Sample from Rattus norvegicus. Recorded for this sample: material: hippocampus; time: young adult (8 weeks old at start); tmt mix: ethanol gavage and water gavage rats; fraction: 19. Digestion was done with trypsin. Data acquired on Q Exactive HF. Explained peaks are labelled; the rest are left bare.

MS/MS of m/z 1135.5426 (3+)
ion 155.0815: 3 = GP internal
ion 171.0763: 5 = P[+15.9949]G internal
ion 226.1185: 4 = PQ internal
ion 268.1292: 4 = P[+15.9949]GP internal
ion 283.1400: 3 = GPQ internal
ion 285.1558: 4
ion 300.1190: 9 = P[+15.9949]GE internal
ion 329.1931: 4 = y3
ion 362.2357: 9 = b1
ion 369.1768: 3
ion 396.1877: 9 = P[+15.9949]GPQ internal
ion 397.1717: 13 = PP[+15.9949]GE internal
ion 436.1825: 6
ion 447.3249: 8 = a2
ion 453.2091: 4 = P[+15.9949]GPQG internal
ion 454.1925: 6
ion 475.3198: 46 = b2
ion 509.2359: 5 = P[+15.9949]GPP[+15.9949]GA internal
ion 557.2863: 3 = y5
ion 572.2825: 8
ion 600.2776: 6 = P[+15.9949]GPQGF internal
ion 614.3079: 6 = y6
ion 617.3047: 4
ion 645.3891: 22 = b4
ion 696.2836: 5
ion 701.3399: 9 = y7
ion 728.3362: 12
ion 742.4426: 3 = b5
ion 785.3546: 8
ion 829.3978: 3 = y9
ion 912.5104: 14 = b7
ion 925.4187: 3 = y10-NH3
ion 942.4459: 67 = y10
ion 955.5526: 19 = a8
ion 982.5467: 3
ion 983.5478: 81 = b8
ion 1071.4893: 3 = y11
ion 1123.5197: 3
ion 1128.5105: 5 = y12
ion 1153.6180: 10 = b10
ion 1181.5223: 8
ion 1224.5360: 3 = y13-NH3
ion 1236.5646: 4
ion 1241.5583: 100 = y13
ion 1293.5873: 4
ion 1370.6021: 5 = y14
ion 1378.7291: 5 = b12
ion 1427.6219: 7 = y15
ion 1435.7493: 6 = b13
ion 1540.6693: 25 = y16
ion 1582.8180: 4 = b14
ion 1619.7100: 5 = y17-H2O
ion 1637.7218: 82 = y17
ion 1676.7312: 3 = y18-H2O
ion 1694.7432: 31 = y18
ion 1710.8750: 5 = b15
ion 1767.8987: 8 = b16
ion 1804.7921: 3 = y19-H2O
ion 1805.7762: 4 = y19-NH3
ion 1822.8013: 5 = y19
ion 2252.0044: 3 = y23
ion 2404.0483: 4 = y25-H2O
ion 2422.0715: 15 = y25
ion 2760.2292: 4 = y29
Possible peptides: {"[+304.2071]-GLP[+15.9949]GPP[+15.9949]GAP[+15.9949]GPQGFQGPP[+15.9949]GEP[+15.9949]GEP[+15.9949]GASGPMGPR": 0.75}